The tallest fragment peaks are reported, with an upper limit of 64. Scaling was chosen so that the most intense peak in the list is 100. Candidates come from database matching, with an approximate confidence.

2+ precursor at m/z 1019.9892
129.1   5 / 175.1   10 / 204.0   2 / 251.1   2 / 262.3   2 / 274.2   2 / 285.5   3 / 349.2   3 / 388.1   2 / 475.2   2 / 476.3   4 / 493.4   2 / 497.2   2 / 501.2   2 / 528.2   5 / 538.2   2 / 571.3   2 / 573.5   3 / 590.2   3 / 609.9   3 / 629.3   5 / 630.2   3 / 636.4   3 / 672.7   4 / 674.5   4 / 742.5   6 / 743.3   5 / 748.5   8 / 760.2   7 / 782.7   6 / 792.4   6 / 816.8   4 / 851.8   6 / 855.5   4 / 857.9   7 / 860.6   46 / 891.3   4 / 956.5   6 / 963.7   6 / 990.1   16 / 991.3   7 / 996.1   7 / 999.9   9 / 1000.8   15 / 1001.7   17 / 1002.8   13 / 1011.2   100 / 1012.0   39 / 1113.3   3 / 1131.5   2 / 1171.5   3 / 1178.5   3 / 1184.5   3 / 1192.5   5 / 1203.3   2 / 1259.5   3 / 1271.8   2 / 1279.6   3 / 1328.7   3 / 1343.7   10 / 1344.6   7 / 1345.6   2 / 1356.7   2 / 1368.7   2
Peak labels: y1 +R 175.1, y2 +S 262.3, y3 +S 349.2, y8 855.5, y10^2+ +SL 528.2, y11 +H 1192.5, y12 +S 1279.6, y16^2+ 860.6, b4 476.3, b5 +N 590.2, b7 +GL 760.2, b11 1184.5, b13 +SG 1328.7, b6-18 629.3, b7-18 742.5, a9 956.5, prec-18^2+ 1011.2
Shortlist:
1. FGDRNGLSHSLSGFSQSSR - 99%
Mods: none
Calculated monoisotopic mass: 2037.9617 Da
Mass error: +1.1 ppm
Cleavages seen: 11 of 18
Protein: NF-kappa-B-activating protein (Nkap, Q9D0F4)
Location: 48-66
Species: Mus musculus
Precursor neutral mass: 2037.964 Da

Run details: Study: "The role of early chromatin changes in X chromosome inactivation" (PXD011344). Sample origin: Mus musculus. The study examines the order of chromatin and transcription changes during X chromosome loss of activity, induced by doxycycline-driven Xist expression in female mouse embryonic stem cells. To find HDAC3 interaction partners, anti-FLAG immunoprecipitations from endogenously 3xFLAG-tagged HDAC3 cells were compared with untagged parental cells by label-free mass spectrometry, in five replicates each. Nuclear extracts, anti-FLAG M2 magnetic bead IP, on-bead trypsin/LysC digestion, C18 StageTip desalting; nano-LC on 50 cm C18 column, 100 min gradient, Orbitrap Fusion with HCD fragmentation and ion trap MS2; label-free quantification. Conditions of this sample: strain: TX1072 female embryonic stem cell line or derived clone; material: embryonic stem cell nuclear extract; extract: anti-FLAG immunoprecipitation, on-bead digest. Peptides were generated by digestion with trypsin. Run on Orbitrap Fusion, fragmented with HCD. Fragment m/z values are accurate only to about 0.5.